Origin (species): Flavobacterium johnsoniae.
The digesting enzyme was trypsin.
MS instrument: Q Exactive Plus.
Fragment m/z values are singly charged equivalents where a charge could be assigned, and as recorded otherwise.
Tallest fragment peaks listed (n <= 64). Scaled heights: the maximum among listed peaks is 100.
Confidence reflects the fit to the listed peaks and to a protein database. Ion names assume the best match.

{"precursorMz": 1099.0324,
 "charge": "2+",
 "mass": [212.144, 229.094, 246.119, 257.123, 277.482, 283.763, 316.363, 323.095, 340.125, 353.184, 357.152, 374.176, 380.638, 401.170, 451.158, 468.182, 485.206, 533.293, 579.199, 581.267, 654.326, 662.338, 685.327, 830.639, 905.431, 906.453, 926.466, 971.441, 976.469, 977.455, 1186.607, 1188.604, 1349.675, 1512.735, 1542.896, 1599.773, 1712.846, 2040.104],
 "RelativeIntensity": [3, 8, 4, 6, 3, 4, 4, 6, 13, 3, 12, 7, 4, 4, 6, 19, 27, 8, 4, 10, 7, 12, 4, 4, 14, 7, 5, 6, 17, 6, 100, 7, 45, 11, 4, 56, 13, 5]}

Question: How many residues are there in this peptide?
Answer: The peptide has 19 residues.

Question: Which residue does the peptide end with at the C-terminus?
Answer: K, that is, lysine.

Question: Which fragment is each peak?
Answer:
  533.293 y5
  662.338 y6
  905.431 y8
  976.469 y9
  1186.607 y11
  1512.735 y13
  1599.773 y14
  1712.846 y15
  229.094 b2
  357.152 b3
  485.206 b4
  685.327 b6
  340.125 b3-17
  468.182 b4-17
  581.267 b5-17
  257.123 int QQ
  654.326 int PIAGWE

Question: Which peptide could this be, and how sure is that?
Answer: NNQQISYYPIAGWELSADK
Assignment confidence: 99%
Alternative assignments: none

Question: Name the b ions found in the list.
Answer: b2, b3, b4 and b6.

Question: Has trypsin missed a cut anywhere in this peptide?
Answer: Zero missed sites.